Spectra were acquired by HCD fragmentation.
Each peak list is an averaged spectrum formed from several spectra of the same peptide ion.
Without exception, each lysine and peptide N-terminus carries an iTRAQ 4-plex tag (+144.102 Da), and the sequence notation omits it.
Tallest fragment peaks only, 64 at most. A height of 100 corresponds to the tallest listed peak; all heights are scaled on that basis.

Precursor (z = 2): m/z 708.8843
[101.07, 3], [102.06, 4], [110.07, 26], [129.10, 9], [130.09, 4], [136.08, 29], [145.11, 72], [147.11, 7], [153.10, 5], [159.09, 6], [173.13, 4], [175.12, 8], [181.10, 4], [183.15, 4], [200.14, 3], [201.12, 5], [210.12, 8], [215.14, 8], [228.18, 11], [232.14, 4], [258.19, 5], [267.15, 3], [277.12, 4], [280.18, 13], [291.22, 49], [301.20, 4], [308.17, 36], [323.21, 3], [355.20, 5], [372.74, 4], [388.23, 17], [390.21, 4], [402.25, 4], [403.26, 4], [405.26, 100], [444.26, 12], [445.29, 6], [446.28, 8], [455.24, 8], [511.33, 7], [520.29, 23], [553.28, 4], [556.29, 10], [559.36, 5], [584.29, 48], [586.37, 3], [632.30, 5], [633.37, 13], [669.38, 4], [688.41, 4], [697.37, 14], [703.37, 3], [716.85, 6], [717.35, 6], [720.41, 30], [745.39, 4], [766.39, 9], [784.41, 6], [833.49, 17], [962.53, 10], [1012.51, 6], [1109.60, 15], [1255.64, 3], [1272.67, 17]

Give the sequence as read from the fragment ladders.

A neutral mass of 1415.754 Da follows from the precursor at m/z 708.8843 with charge 2+.

y series, C-terminal residue first, counted from water plus a proton (19.018):
y1 291.22: +272.20 = K(+144.10)
y2 405.26: +114.04 = N
y3 520.29: +115.03 = D
y4 633.37: +113.08 = L/I
y5 720.41: +87.04 = S
y6 833.49: +113.08 = L/I
y7 962.53: +129.04 = E
y8 1109.60: +147.07 = F
Difference between MH+ and the last y ion: 307.16 = Y with the terminal +144.10

With a proton (1.007) as the starting point, the b ladder from the N-terminus reads:
b1 308.17: +307.16 = Y with the terminal +144.10
b2 455.24: +147.07 = F
b3 584.29: +129.05 = E
b4 697.37: +113.08 = L/I
b5 784.41: +87.04 = S
b7 1012.51: +228.10 = a gap that could be D + L/I, or E + V, or M + P, or N + N
Last b ion to MH+ minus water: 386.24 = a gap that could be K(+144.10) + N

Matched to YFELSLDNK, 1415.754 Da calc. Caveat: nothing in these steps tells L from I.

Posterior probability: 99%
Annotated peaks:
* 102.06 = imm E
* 136.08 = imm Y
* 145.11 = tag ion
* 173.13 = LS-CO internal
* 201.12 = LS internal
* 277.12 = FE internal
* 280.18 = a1
* 291.22 = y1
* 308.17 = b1
* 388.23 = y2-NH3
* 390.21 = FEL internal
* 405.26 = y2
* 455.24 = b2
* 520.29 = y3
* 556.29 = a3
* 584.29 = b3
* 633.37 = y4
* 669.38 = a4
* 697.37 = b4
* 703.37 = y5-NH3
* 720.41 = y5
* 766.39 = b5-H2O
* 784.41 = b5
* 833.49 = y6
* 962.53 = y7
* 1012.51 = b7
* 1109.60 = y8